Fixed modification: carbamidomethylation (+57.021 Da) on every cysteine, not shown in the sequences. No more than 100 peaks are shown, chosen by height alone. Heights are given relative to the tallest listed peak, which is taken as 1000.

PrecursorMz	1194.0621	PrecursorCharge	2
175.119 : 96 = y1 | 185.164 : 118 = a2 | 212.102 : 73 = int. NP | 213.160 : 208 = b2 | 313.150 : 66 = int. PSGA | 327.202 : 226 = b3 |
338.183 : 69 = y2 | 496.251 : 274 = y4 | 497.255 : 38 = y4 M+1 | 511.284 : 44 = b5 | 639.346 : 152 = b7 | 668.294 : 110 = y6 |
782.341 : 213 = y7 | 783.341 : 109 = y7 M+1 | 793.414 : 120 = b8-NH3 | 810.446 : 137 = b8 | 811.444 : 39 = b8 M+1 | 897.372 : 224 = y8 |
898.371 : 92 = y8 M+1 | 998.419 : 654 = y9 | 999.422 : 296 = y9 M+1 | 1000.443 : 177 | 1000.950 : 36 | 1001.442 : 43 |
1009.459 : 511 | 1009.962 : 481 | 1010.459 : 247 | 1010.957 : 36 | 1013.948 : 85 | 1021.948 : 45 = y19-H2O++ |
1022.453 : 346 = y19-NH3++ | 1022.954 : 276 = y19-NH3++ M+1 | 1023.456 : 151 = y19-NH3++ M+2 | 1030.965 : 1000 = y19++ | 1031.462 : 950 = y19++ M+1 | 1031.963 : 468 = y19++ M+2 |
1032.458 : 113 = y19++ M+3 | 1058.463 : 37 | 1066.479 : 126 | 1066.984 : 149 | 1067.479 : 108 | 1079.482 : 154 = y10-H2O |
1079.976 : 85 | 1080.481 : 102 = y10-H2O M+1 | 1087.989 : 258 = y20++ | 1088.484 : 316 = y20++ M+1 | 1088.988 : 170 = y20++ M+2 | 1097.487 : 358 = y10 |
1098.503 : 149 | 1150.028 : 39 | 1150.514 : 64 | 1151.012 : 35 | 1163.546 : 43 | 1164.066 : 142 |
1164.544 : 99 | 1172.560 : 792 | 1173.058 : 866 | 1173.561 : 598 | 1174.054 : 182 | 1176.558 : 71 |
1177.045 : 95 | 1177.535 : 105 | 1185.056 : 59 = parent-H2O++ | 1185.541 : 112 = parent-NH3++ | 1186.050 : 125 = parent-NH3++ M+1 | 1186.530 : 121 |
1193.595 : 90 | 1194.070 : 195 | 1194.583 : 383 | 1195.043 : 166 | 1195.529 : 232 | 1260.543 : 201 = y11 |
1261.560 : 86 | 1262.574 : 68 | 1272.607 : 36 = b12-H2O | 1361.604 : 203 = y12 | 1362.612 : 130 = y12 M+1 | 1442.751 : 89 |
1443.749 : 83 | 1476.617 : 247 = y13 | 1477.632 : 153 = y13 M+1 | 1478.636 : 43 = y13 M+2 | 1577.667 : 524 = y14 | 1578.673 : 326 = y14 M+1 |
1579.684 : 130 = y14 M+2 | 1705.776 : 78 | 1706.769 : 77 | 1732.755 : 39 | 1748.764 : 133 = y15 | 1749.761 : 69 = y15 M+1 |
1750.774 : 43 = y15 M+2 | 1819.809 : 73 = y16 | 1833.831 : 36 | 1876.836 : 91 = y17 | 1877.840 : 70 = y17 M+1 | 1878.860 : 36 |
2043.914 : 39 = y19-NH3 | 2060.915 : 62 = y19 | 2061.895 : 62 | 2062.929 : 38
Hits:
#1 VLNPSGAK(+43.01)TDTYVTDNGDGTYR (high, 99%)
Molecular formula: C100H155N29O39
Theoretical neutral mass: 2386.1037 Da
Intensity explained: 60%
Observed mass: 2386.110 Da
Residues whose order the peaks leave open: V1-L2, P4-S5, G17-D18, G19-T20

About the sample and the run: Material from Homo sapiens was analysed. Conditions of this sample: material: glioblastoma cell line cells. The data were collected using HCD fragmentation.